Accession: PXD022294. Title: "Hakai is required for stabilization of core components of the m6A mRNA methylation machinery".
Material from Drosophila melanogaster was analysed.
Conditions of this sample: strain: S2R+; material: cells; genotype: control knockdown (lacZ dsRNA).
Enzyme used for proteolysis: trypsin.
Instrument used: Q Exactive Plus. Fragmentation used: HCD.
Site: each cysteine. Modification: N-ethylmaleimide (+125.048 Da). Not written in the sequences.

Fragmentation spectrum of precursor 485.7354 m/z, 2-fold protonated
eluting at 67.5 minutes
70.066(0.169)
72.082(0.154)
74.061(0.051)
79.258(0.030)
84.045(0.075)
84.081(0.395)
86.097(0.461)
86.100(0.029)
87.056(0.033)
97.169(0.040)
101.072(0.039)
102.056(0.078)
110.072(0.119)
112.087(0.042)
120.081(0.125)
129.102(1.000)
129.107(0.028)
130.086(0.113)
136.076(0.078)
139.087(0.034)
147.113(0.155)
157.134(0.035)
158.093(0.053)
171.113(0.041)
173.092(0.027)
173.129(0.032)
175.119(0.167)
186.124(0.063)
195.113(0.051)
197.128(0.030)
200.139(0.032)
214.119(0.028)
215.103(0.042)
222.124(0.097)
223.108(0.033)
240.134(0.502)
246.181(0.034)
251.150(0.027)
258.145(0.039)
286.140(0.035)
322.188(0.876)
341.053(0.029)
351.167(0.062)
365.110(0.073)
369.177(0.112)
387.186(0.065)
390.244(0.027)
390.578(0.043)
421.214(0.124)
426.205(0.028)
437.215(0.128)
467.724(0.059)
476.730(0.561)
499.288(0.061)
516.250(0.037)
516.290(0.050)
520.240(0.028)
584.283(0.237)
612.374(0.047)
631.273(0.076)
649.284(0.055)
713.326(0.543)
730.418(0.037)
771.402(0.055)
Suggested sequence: EKEFDFR
Confidence: firm
Chemical formula: C44H63N11O14
Calculated mass: 969.4556 Da
Mass error: +0.7 ppm
Share of listed intensity explained: 54%
Bonds covered: 6 of 6
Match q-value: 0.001
Taxon: Drosophila melanogaster
Labelled peaks: 322.188 is y(2)+; 476.730 is p-H2O++; 713.326 is y(5)+; 240.134 is b(2)-H2O+; 84.081 is Imm-K-NH3; 584.283 is y(4)+; 175.119 is y(1)+; 437.215 is y(3)+; 120.081 is Imm-F; 421.214 is y(6)++; 369.177 is b(3)-H2O+; 102.056 is a(1)+; 631.273 is b(5)-H2O+; 84.045 is Imm-E-H2O; 387.186 is b(3)+; 649.284 is b(5)+; 158.093 is y(1)-NH3+; 112.087 is Imm-R-NH3; 258.145 is b(2)+; 516.250 is b(4)-H2O+; 520.240 is int(KEFD)